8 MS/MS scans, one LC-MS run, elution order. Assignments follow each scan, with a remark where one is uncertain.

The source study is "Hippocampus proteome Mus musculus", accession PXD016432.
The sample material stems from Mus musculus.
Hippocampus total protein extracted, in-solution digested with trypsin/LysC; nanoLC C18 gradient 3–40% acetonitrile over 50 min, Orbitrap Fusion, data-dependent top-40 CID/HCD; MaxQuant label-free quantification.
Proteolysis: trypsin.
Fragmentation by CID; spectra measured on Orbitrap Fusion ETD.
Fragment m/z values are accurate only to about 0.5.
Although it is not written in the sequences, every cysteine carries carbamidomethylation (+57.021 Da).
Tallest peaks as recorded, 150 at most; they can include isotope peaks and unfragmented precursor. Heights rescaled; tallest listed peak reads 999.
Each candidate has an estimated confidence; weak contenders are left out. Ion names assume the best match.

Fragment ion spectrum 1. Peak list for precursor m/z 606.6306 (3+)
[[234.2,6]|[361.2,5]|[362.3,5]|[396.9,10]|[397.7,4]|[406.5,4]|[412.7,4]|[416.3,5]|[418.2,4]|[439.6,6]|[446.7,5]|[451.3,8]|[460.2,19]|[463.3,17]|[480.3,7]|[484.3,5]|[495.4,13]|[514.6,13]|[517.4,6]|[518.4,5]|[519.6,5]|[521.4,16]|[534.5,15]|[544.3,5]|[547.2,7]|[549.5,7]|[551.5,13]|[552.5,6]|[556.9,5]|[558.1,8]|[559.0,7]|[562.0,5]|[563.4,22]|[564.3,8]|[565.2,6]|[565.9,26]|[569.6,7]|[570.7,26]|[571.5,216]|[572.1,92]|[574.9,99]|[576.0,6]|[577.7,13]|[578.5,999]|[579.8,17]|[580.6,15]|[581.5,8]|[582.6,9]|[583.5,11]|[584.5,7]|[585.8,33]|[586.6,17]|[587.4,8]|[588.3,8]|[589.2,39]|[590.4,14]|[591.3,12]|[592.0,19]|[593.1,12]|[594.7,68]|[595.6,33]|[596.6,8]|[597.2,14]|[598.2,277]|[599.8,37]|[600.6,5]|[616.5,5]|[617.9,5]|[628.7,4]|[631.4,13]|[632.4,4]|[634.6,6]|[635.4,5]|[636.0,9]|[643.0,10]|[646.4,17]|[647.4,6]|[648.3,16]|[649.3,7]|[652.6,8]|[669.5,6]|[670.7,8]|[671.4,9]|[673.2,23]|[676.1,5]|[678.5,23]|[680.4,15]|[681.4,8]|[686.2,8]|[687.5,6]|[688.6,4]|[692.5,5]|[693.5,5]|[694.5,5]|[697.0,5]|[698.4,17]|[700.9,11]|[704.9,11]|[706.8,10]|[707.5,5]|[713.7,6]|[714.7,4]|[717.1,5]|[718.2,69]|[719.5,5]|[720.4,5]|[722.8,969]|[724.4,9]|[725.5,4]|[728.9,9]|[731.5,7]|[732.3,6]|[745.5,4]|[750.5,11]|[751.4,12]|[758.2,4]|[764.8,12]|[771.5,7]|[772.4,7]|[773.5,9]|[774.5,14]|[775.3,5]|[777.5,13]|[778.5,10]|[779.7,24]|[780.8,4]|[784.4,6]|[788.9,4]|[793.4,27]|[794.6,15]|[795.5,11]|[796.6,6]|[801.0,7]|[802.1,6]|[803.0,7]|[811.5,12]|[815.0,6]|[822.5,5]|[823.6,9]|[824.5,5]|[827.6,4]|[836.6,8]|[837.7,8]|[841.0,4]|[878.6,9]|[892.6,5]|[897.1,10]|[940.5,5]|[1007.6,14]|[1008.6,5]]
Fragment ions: 585.8 -> b9++, 678.5 -> b11++ +NA
Possible peptides:
1. (+43.01)-KFVEVMTEYNATQSK - likely, 75%
2. K(+43.01)FVEVMTEYNATQSK - unlikely, 5%
3. other - unlikely, 20%

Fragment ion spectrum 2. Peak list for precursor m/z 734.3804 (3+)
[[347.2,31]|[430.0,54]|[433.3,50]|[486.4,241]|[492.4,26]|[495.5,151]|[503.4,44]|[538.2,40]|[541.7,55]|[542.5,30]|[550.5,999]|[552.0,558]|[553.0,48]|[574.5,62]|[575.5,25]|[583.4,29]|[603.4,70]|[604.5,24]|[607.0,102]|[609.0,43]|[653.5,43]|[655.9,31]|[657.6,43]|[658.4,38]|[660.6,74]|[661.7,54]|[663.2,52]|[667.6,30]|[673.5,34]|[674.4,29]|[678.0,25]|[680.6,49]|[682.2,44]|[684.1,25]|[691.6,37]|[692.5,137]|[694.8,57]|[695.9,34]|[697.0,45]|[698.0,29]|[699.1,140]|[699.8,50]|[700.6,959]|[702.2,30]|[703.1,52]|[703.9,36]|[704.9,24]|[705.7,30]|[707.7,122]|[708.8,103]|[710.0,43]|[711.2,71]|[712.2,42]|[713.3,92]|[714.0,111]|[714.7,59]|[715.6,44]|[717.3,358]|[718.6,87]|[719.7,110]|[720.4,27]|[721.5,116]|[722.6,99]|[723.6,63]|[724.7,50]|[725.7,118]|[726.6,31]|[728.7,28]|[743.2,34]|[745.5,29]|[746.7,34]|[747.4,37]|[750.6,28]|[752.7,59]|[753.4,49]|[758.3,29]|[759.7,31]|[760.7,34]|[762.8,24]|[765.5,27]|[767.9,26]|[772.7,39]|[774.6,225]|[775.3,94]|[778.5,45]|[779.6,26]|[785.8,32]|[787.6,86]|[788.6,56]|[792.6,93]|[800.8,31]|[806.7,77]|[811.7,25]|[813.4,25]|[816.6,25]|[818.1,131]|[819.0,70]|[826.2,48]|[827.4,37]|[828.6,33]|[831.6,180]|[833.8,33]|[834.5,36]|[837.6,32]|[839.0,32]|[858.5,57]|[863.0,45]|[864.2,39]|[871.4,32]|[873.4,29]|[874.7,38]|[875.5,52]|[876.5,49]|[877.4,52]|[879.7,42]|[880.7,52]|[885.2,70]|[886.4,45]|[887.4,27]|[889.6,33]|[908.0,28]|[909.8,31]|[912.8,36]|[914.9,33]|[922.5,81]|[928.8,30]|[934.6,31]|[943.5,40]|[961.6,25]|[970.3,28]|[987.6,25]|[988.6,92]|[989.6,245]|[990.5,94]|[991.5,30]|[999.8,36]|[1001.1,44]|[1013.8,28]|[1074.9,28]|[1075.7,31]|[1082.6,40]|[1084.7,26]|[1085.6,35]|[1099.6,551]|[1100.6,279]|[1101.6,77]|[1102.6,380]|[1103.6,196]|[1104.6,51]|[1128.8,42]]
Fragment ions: 433.3 -> y3 +EER, 717.3 -> y6 +NGI, 873.4 -> y8 +GV, 1099.6 -> y10 +PE, 550.5 -> y10++, 607.0 -> y11++ +I, 714.0 -> y13++ +TL, 787.6 -> y14++ +F, 775.3 -> b7, 989.6 -> b9 +TL, 495.5 -> b9++, 1102.6 -> b10 +I, 552.0 -> b10++, 990.5 -> b9 isotope, 1100.6 -> y10 isotope, 1103.6 -> b10 isotope
Possible peptides:
1. (+43.01)-AVGKDNFTLIPEGVNGIEER - unlikely, 30%
2. other - likely, 70%

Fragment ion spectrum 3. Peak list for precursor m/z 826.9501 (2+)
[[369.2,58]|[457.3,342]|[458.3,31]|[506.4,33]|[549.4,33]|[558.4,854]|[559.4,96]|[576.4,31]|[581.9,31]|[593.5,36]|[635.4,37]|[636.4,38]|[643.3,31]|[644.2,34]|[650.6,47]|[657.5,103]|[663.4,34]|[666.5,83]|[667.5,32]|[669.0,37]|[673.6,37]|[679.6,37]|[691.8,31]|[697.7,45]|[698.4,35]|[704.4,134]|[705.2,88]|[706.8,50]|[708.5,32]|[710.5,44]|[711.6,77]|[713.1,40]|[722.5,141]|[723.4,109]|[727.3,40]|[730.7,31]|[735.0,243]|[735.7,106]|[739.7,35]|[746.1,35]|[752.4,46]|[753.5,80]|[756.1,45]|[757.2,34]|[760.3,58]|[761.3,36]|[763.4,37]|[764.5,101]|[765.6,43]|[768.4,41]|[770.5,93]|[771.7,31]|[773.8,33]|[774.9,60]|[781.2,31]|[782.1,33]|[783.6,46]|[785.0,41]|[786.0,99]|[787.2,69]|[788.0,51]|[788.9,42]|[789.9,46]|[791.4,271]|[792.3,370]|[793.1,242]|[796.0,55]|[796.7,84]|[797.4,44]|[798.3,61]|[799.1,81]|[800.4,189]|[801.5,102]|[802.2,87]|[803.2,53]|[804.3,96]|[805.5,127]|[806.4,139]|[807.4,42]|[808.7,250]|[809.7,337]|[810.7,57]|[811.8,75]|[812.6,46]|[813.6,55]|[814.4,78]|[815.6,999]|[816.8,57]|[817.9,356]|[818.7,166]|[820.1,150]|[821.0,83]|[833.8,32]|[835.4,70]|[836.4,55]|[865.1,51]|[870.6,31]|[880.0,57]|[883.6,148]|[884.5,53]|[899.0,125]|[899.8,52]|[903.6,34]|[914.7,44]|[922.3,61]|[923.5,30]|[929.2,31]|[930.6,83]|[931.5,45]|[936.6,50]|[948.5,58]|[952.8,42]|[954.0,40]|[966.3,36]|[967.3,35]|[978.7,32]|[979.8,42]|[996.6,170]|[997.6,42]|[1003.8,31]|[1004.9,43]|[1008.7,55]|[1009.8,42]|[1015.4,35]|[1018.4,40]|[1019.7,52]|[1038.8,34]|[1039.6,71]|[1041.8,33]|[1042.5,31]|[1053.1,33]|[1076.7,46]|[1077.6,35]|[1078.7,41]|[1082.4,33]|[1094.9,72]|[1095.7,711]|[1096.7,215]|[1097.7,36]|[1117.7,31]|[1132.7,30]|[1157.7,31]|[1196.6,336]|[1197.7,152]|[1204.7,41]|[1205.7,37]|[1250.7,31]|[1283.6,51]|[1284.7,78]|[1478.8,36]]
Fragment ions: 457.3 -> y5, 558.4 -> y6 +T, 657.5 -> y7 +V, 883.6 -> y9 +LL, 996.6 -> b9, 1095.7 -> b10 +V, 1196.6 -> b11 +T, 1478.8 -> b15, 978.7 -> b9-H2O, 1078.7 -> b10-NH3, 753.5 -> y8-NH3 or b7-NH3, 770.5 -> y8 or b7, 817.9 -> parent-H2O++, 458.3 -> y5 isotope, 559.4 -> y6 isotope, 884.5 -> y9 isotope, 1096.7 -> b10 isotope, 1197.7 -> b11 isotope
Possible peptides:
1. (+43.01)-VVLEDGNLLVTPGAGR - probable, 90%
PTMs: carbamylation on the N-terminus | Mass error: -2.2 ppm | Matched intensity: 29% | Taxon: Mus musculus | Residues whose order the peaks leave open: V1-N7, P12-G15

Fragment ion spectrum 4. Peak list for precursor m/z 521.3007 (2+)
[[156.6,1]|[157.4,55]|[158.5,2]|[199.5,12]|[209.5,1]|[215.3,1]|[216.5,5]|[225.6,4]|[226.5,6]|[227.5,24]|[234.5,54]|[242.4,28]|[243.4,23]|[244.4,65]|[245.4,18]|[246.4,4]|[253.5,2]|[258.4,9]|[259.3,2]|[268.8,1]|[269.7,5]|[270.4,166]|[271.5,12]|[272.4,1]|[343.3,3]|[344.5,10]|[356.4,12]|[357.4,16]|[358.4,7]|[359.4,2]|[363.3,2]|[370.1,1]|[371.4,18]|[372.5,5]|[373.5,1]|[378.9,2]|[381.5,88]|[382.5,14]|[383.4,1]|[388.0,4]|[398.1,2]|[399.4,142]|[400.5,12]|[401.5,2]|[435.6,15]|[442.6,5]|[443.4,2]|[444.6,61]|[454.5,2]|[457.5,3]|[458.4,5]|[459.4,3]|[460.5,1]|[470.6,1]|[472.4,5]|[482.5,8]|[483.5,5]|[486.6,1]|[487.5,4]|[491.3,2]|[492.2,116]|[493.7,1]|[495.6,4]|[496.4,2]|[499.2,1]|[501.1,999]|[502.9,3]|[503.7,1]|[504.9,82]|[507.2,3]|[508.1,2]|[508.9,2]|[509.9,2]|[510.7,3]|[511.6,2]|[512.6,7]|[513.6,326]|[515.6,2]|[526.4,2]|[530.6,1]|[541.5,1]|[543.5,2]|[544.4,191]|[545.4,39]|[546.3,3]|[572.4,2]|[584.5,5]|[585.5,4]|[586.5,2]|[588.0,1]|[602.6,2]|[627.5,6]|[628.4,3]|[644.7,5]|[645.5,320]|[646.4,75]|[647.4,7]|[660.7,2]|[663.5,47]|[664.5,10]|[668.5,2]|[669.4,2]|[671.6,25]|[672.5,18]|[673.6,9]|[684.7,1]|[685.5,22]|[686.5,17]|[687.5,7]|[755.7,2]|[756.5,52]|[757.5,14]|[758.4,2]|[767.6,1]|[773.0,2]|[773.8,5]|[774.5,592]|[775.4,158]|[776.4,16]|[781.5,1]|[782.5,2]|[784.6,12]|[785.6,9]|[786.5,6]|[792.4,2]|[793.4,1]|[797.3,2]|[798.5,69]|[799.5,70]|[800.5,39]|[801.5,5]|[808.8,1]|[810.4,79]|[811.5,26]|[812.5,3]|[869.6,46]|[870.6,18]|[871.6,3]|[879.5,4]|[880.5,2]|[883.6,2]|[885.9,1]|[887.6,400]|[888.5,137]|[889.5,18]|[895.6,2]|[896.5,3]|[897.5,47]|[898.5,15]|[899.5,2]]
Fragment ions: -
Possible peptides: no confident match

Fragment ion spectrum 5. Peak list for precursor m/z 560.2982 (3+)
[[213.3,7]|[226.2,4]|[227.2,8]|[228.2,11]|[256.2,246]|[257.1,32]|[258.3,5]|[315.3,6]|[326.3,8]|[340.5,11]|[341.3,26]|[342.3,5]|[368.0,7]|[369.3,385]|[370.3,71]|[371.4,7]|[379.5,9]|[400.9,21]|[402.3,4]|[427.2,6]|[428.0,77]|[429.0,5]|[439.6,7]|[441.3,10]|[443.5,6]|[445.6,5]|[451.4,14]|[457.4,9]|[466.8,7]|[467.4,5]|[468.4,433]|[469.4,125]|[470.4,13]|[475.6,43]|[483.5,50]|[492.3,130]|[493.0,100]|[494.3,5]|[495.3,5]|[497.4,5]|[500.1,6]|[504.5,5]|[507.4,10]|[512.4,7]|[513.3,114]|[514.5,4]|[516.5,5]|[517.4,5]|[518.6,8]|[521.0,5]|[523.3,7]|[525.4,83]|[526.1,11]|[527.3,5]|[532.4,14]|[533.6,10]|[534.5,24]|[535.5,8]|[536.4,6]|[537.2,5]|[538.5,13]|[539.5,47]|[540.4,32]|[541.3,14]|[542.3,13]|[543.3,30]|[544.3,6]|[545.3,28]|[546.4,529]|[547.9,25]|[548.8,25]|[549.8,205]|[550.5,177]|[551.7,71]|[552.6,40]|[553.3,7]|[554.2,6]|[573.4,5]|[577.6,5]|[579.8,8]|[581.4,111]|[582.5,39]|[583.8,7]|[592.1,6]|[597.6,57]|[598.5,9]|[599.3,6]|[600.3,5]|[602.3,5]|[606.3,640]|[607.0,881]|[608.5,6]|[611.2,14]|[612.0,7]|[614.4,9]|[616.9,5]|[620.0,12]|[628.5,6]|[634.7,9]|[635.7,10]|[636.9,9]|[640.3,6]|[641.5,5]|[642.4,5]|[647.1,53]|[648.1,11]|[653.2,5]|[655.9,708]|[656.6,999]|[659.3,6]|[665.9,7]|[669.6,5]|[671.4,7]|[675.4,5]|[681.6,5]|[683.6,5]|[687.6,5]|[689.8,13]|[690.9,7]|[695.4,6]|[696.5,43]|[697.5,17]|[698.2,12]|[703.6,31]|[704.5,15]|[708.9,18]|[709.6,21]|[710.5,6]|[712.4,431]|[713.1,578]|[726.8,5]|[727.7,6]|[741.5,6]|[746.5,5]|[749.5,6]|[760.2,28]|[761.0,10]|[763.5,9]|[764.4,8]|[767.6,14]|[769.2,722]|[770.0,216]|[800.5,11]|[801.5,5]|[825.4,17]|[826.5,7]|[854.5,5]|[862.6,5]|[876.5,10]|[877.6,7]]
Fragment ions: 428.0 -> y7++, 492.3 -> y8++ +E, 549.8 -> y9++ +D, 606.3 -> y10++ +I, 655.9 -> y11++ +V, 712.4 -> y12++ +L, 769.2 -> y13++ +L, 513.3 -> y13+++, 256.2 -> b2 +(+43.01)-VL, 369.3 -> b3 +L, 468.4 -> b4 +V, 581.4 -> b5 +I, 696.5 -> b6 +D, 341.3 -> a3, 370.3 -> b3 isotope, 469.4 -> b4 isotope, 582.5 -> b5 isotope, 697.5 -> b6 isotope
Possible peptides:
1. (+43.01)-VLLVIDEPHTDWAK - probable, 85%
2. other - unlikely, 15%
PTMs: carbamylation on the N-terminus | Mass error: +0.1 ppm | Matched intensity: 47% | Taxon: Mus musculus | Residues whose order the peaks leave open: P8-K14

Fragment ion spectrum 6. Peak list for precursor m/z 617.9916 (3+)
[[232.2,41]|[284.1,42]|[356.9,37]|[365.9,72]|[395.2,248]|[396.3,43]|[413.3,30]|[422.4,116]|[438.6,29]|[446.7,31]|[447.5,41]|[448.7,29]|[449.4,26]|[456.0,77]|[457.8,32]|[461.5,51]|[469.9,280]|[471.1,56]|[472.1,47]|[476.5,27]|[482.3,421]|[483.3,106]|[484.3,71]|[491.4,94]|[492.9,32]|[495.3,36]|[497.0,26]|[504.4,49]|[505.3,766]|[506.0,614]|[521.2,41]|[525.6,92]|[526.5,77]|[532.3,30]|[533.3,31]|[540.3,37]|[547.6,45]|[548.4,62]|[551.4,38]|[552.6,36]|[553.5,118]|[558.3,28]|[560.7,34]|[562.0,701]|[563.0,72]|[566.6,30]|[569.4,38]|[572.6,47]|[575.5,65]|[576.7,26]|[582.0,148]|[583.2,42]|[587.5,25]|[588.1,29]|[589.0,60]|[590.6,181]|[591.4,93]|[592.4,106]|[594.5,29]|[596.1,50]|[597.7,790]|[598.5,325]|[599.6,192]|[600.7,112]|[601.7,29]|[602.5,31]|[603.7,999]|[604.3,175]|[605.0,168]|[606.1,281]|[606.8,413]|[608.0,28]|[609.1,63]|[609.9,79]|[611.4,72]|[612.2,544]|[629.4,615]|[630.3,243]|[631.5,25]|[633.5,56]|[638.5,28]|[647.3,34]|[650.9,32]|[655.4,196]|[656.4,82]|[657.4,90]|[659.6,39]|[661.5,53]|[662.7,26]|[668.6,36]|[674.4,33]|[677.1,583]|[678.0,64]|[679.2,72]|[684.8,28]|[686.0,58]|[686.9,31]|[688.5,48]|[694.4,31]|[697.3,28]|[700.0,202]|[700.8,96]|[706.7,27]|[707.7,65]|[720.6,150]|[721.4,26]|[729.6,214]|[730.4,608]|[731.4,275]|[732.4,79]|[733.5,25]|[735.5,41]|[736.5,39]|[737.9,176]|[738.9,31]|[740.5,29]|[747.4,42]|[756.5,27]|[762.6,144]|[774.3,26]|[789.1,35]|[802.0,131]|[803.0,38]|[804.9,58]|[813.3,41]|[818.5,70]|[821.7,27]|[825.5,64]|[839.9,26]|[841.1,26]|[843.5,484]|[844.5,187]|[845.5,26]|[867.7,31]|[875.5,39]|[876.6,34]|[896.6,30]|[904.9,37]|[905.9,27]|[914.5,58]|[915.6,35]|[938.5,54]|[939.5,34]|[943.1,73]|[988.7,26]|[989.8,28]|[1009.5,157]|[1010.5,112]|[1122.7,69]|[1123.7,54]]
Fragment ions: 232.2 -> y2 +GR, 395.2 -> y3 +Y, 482.3 -> y4 +S, 629.4 -> y5 +F, 730.4 -> y6 +T, 843.5 -> y7 +L, 422.4 -> y7++, 914.5 -> y8 +A, 655.4 -> b5, 938.5 -> b7 +PW, 469.9 -> b7++, 1009.5 -> b8 +A, 505.3 -> b8++, 1122.7 -> b9 +L, 562.0 -> b9++, 729.6 -> b12++ +TFS, 590.6 -> y10-H2O++, 677.1 -> b11-H2O++, 802.0 -> b13-H2O++, 483.3 -> y4 isotope, 630.3 -> y5 isotope, 656.4 -> b5 isotope, 731.4 -> y6 isotope, 844.5 -> y7 isotope, 915.6 -> y8 isotope, 939.5 -> b7 isotope, 1010.5 -> b8 isotope, 1123.7 -> b9 isotope
Possible peptides:
1. (+43.01)-CPLLKPWALTFSYGR - likely, 70%
2. CPLLK(+43.01)PWALTFSYGR - unlikely, 20%

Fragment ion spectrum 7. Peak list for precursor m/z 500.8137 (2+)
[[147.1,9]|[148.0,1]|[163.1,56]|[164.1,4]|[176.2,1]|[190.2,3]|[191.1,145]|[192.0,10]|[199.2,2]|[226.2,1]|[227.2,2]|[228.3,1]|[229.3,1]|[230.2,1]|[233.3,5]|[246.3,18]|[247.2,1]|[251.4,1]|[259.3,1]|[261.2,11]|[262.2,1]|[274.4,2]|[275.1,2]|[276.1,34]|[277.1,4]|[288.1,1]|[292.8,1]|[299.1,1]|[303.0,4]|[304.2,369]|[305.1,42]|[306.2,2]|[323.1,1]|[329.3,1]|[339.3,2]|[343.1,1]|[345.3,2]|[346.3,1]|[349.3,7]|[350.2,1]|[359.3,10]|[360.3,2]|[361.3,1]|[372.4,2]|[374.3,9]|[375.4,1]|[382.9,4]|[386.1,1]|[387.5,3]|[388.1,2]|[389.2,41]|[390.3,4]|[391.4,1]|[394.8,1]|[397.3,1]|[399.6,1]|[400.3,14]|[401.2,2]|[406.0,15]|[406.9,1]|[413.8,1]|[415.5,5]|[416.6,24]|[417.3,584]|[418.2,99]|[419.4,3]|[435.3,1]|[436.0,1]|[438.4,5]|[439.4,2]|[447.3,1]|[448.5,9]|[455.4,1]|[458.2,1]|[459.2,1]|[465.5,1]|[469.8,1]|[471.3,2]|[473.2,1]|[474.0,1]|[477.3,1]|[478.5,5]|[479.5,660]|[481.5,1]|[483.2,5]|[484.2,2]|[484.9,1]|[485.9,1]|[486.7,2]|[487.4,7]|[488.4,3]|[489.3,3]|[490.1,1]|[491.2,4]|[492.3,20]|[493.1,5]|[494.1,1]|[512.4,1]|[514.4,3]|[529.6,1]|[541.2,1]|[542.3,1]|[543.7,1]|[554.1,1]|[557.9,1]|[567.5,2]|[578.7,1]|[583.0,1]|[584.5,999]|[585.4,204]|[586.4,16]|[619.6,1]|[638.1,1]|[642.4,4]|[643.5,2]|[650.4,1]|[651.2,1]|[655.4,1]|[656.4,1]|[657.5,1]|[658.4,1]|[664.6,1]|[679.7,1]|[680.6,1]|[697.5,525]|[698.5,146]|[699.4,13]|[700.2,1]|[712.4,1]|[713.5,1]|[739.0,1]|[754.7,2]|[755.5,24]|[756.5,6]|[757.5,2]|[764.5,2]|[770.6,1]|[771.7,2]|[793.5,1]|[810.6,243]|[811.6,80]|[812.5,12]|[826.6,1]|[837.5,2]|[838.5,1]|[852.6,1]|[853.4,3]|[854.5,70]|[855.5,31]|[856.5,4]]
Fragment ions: 584.5 -> y5, 697.5 -> y6 +I, 810.6 -> y7 +I, 191.1 -> b1 +(+43.01)-F, 304.2 -> b2 +I, 417.3 -> b3 +I, 755.5 -> b6 +PQI, 854.5 -> b7 +V, 163.1 -> a1, 389.2 -> a3, 418.2 -> b3 isotope, 585.4 -> y5 isotope, 698.5 -> y6 isotope, 756.5 -> b6 isotope, 811.6 -> y7 isotope, 855.5 -> b7 isotope
Possible peptides:
1. (+43.01)-FIIPQIVK - probable, 85%
2. other - unlikely, 15%
PTMs: carbamylation on the N-terminus | Mass error: +1.1 ppm | Matched intensity: 76% | Taxon: Mus musculus | Residues whose order the peaks leave open: P4-I6

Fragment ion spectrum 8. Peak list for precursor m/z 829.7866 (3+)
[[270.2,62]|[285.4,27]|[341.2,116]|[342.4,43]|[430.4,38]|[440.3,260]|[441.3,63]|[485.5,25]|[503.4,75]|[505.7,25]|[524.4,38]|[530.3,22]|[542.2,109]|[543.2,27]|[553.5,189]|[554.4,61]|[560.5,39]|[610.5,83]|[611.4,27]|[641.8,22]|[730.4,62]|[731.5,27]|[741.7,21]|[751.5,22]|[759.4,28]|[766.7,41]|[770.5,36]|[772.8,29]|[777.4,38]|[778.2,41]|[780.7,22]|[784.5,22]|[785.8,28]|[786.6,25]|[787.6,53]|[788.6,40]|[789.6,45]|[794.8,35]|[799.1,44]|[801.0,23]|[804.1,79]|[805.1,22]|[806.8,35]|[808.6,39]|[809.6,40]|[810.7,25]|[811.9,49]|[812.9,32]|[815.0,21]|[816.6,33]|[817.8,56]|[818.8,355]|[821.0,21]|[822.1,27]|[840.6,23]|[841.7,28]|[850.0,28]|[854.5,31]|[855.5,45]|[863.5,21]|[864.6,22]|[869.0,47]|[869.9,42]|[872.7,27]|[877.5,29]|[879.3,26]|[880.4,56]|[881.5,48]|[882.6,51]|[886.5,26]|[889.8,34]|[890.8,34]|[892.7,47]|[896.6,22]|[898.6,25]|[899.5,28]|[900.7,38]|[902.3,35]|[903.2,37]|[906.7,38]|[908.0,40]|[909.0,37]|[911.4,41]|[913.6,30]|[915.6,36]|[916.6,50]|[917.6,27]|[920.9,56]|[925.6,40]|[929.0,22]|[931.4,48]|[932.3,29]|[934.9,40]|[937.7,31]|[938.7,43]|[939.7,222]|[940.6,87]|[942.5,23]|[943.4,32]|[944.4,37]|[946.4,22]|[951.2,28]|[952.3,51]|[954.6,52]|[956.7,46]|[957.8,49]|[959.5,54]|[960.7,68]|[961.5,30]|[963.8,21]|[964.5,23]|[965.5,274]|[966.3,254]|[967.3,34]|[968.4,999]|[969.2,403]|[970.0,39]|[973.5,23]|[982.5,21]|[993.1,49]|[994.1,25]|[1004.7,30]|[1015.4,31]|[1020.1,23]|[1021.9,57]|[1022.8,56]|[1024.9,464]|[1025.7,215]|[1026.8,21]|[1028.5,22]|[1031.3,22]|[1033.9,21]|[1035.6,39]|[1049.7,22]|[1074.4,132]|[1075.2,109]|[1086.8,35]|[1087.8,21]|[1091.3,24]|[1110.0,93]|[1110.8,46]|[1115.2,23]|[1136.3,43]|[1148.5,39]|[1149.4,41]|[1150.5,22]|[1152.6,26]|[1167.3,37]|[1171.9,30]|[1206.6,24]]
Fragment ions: 730.4 -> y7, 787.6 -> y8 +G, 939.7 -> y18++, 968.4 -> y19++ +G, 1024.9 -> y20++ +I, 1074.4 -> y21++ +V, 1110.0 -> y22++ +A, 270.2 -> b2 +(+43.01)-LI, 341.2 -> b3 +A, 440.3 -> b4 +V, 553.5 -> b5 +I, 610.5 -> b6 +G, 854.5 -> b8 +DE, 542.2 -> y5-H2O, 441.3 -> b4 isotope, 543.2 -> y5-H2O isotope, 554.4 -> b5 isotope, 611.4 -> b6 isotope, 731.5 -> y7 isotope
Possible peptides:
1. (+43.01)-LIAVIGDEDTVTGFLLGGIGELNK - probable, 90%
PTMs: carbamylation on the N-terminus | Mass error: +4.5 ppm | Matched intensity: 34% | Taxon: Mus musculus | Residues whose order the peaks leave open: L1-I2, D7-E8, D9-L16, G18-K24